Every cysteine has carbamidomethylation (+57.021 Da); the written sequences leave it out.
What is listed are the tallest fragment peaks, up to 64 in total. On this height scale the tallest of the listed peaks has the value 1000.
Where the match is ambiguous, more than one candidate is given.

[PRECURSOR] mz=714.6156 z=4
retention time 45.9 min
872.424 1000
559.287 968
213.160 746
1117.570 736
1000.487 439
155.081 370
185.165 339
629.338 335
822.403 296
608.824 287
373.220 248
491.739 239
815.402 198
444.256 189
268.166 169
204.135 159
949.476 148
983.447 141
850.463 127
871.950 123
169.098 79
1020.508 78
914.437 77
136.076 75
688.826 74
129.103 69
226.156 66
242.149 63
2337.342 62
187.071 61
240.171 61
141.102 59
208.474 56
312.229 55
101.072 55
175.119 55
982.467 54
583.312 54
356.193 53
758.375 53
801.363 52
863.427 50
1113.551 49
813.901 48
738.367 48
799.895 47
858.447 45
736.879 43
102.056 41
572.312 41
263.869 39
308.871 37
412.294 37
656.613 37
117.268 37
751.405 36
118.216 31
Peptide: (+26)-AGIPKEEVKEAYMGNVLQGGEGQAPTR
Assignment confidence: strong
Calculated monoisotopic mass: 2854.4283 Da
Precursor mass error: +1.7 ppm
Share of listed intensity explained: 66%
Bond coverage: 16 of 26
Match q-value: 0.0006
Neutral mass: 2854.433 Da
Residues whose order the peaks leave open: A1-G2, P4-E7, K9-M13, G14-N15, P25-T26
Identified fragments: 101.072 = immonium Q | 102.056 = immonium E | 136.076 = immonium Y | 141.102 = AP-CO internal | 155.081 = b2 | 169.098 = AP internal | 175.119 = y1 | 185.165 = VL-CO internal | 187.071 = GE internal | 213.160 = VL internal | 226.156 = PK internal | 240.171 = a3 | 242.149 = LQ internal | 268.166 = b3 | 356.193 = y3-NH3 | 373.220 = y3 | 444.256 = y4 | 491.739 = y10-H2O^2 | 572.312 = y5 | 583.312 = PKEEV internal | 629.338 = y6 | 736.879 = b13^2 | 751.405 = b7 | 758.375 = y7 | 813.901 = b15-NH3^2 | 815.402 = y8 | 822.403 = b15^2 | 850.463 = b8 | 863.427 = y24^3 | 871.950 = b16^2 | 872.424 = y9 | 982.467 = y10-H2O | 983.447 = y10-NH3 | 1000.487 = y10 | 1113.551 = y11

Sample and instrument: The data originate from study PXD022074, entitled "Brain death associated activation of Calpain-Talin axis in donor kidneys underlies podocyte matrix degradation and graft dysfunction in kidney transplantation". Sampled organism(s): Homo sapiens. Experimental condition: run type: fraction series; material: kidney cortex biopsy, pooled; fraction: gel slice 15. Proteins were digested with trypsin. Tandem mass spectra were obtained on Q Exactive HF.